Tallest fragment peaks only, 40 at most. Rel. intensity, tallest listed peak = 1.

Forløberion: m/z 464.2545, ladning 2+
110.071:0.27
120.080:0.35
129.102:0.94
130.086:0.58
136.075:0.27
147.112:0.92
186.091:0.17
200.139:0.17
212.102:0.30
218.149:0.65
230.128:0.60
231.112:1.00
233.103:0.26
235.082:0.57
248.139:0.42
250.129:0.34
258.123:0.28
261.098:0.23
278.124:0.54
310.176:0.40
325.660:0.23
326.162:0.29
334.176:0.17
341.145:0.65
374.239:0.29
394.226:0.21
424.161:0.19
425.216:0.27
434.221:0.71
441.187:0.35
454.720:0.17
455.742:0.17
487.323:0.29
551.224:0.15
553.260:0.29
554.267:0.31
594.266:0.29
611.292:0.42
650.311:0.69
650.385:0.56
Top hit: [Delta:H(2)C(2)]-NHYIGVAK
Match confidence: 0.85
Close rivals: something else, probability 0.15
PTMs: an acetaldehyde adduct on the N-terminus
Error: -3.2 ppm
Intensity explained: 51%
From protein: RagB/SusD domain protein (Fjoh_4815, A5FAF6)
Position in protein: 136-143
Neutral mass: 926.494 Da
Stretches of unproven order: none
Labelled peaks:
110.071:0.27 = imm(H)
120.080:0.35 = unknown
129.102:0.94 = y1-H2O
130.086:0.58 = y1-NH3
136.075:0.27 = imm(Y)
147.112:0.92 = y1
186.091:0.17 = unknown
200.139:0.17 = y2-H2O
212.102:0.30 = unknown
218.149:0.65 = y2
230.128:0.60 = unknown
231.112:1.00 = unknown
233.103:0.26 = unknown
235.082:0.57 = unknown
248.139:0.42 = unknown
250.129:0.34 = a2
258.123:0.28 = unknown
261.098:0.23 = b2-NH3
278.124:0.54 = b2
310.176:0.40 = unknown
325.660:0.23 = unknown
326.162:0.29 = unknown
334.176:0.17 = YIG internal
341.145:0.65 = unknown
374.239:0.29 = y4
394.226:0.21 = y7 2+
424.161:0.19 = b3-NH3
425.216:0.27 = unknown
434.221:0.71 = unknown
441.187:0.35 = b3
454.720:0.17 = unknown
455.742:0.17 = precursor-NH3 2+
487.323:0.29 = y5
551.224:0.15 = unknown
553.260:0.29 = unknown
554.267:0.31 = b4
594.266:0.29 = b5-NH3
611.292:0.42 = b5
650.311:0.69 = unknown
650.385:0.56 = y6

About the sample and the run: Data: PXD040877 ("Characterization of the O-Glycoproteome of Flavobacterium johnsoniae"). Organism(s): Flavobacterium johnsoniae UW101. Sample conditions: strain: UW101; extract: SDS-PAGE gel bands, trypsin digest. Digestion of the proteins employed trypsin. The experiment used Orbitrap Fusion Lumos as its mass spectrometer.